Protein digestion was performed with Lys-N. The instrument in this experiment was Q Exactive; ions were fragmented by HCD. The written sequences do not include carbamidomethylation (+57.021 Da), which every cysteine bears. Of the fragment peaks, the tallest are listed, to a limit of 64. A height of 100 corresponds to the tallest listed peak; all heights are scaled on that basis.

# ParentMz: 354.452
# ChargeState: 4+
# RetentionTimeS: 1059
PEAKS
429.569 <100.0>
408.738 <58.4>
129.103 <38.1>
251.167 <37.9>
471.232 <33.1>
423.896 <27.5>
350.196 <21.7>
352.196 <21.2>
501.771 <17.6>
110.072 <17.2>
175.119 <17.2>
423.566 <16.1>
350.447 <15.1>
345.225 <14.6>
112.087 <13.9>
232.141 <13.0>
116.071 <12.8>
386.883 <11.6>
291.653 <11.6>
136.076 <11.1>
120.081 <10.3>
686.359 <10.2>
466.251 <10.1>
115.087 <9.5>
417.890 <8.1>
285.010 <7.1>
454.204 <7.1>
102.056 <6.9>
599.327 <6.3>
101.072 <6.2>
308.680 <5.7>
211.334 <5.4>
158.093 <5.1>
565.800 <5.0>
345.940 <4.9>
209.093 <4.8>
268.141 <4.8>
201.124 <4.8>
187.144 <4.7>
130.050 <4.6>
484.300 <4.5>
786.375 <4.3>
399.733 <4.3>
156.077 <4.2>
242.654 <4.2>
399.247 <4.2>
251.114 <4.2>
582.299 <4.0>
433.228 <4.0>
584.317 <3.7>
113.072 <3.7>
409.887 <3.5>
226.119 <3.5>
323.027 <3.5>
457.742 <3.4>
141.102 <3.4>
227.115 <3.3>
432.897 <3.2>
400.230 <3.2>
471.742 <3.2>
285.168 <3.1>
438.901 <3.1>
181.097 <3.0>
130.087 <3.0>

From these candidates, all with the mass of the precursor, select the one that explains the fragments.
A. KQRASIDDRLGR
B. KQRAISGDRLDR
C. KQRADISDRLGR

Result: C, KQRADISDRLGR.

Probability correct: 99%
Peak annotations: 175.119 [y1 +R], 232.141 [y2 +G], 345.225 [y3 +L], 251.167 [y4 2+ +R], 308.680 [y5 2+ +D], 352.196 [y6 2+ +S], 408.738 [y7 2+ +I], 466.251 [y8 2+ +D], 501.771 [y9 2+ +A], 386.883 [y10 3+ +R], 429.569 [y11 3+ +Q], 484.300 [b4], 242.654 [b4 2+], 599.327 [b5 +D], 400.230 [b7 2+ +IS], 457.742 [b8 2+ +D], 158.093 [y1-NH3], 686.359 [y6-NH3], 399.733 [y7-H2O 2+], 582.299 [b5-NH3], 291.653 [b5-NH3 2+], 350.196 [precursor-NH3 4+], 201.124 [internal IS], 285.168 [internal QR], 471.232 [internal QRAD], 101.072 [Q immonium], 112.087 [R-NH3 immonium], 350.447 [precursor-NH3 4+ iso1]